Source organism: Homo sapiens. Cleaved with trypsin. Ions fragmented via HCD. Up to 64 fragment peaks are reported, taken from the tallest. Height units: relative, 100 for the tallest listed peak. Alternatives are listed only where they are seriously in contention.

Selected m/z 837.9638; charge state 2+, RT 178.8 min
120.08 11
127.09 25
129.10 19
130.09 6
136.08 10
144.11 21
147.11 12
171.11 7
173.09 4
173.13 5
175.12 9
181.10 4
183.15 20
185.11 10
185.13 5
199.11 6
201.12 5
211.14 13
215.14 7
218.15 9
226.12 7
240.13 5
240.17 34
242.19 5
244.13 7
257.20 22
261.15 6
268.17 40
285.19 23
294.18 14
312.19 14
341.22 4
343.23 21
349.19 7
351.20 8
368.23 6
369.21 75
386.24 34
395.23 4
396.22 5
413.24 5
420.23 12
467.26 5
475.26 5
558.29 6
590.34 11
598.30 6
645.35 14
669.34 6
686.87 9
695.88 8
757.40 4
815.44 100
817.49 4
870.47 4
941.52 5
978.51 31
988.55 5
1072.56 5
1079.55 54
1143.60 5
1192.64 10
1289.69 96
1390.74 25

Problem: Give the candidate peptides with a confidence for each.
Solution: (+43.01)-KLTPITYPQGLAMAK [high, 90%]; K(+43.01)LTPITYPQGLAMAK [very low, 10%]
These differ only in where the modification sits.

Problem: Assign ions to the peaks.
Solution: y8 = 815.44, y12 = 1289.69, b3-NH3 = 369.21, y10 = 1079.55, b2-NH3 = 268.17, b3 = 386.24, y9 = 978.51, y13 = 1390.74, b2 = 285.19, a2 = 257.20, a1 = 144.11, internal-PI-CO = 183.15, y1-H2O = 129.10, internal-LTP = 312.19, internal-LTP-H2O = 294.18, y12 2+ = 645.35, internal-PI = 211.14, y4 = 420.23, y1 = 147.11, y6 = 590.34, immonium Y = 136.08, y11 = 1192.64, y13-H2O 2+ = 686.87, y2 = 218.15, y13 2+ = 695.88, y3 = 349.19, internal-LT = 215.14, internal-GL = 171.11, internal-PQ = 226.12, y1-NH3 = 130.09, b3-H2O = 368.23, internal-PQGLAM = 598.30, internal-TP = 199.11, y2-NH3 = 201.12, internal-PQGL = 396.22, internal-PITY = 475.26, internal-PQGLA = 467.26, internal-LA = 185.13, internal-TPIT = 413.24, internal-TP-H2O = 181.10

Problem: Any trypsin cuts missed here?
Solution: Missed sites: 1, after K1.